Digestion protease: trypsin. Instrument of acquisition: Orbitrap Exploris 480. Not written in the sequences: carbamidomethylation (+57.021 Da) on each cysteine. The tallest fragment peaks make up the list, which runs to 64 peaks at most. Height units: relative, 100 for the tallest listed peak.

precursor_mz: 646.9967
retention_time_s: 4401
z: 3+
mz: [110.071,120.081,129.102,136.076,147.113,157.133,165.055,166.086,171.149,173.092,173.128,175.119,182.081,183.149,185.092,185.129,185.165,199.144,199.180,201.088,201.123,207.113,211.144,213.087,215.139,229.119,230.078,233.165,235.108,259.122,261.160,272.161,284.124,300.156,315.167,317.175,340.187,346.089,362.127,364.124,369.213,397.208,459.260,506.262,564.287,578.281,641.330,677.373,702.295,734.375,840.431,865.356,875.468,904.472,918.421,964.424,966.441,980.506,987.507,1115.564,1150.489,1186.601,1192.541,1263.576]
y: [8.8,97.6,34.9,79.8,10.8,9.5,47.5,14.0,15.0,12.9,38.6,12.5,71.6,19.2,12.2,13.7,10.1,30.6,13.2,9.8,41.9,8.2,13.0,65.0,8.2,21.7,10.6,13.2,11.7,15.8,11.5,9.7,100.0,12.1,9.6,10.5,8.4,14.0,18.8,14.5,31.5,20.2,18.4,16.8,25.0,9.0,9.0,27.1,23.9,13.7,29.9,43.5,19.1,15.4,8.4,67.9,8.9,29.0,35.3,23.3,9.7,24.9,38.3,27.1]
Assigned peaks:
- 120.081: immonium F
- 136.076: immonium Y
- 175.119: y1
- 230.078: b3
- 300.156: DIA internal
- 340.187: EPL internal
- 564.287: y4
- 677.373: y5
- 840.431: y6
- 987.507: y7
- 1115.564: y8
- 1186.601: y9
Proposed peptide: GGDIAEPLAQFYIQNFR, very strong, 99%
Molecular formula: C89H131N23O26
Calculated monoisotopic mass: 1937.9636 Da
Precursor error: +2.4 ppm
Matched intensity: 25%
Observed mass: 1937.968 Da
Specificity: one end was not made by the enzyme